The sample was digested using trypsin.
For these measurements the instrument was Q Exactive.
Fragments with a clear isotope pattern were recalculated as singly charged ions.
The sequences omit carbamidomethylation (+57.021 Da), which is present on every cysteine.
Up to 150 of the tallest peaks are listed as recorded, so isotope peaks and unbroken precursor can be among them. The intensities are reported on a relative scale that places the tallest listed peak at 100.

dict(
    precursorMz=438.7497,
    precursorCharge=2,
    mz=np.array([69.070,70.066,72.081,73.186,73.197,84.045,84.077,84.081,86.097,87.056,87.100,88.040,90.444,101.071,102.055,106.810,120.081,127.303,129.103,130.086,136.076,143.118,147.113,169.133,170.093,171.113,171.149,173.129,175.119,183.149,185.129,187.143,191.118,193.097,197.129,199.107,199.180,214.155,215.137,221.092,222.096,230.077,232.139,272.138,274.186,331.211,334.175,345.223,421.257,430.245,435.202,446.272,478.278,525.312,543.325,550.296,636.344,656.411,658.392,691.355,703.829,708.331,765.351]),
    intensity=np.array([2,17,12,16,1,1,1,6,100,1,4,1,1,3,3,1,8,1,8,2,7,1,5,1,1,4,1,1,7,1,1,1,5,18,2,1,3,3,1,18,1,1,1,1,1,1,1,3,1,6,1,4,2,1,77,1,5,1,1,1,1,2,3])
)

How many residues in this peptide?
Length: 8 residues.

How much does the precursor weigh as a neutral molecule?
875.485 Da, calculated as (m/z − 1.00728) × 2.

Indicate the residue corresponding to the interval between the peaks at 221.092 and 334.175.
The interval measures 113.083 and matches leucine or isoleucine (L/I), residue mass 113.084.

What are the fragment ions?
86.097: Imm-L/I, 543.325: y5, 221.092: b2, 193.097: a2, 70.066: Imm-P, 72.081: Imm-V, 175.119: y1, 136.076: Imm-Y, 446.272: y4, 87.100: Imm-L/I isotope, 171.113: internal AV, 345.223: y3, 525.312: y5-18, 143.118: internal AV-28, 656.411: y6, 199.107: internal PT, 334.175: b3, 222.096: b2 isotope, 274.186: y2

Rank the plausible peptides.
GYIPTAVR (confidence 0.95)

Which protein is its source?
Mitochondrial 2-oxoglutarate/malate carrier protein (NEMVEDRAFT_v1g239058, A7RL59), residues 172 to 179.

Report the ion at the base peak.
You are looking at Imm-L/I at m/z 86.097, which corresponds to the immonium ion of leucine or isoleucine.

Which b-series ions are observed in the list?
b2 and b3.

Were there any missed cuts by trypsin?
No missed sites.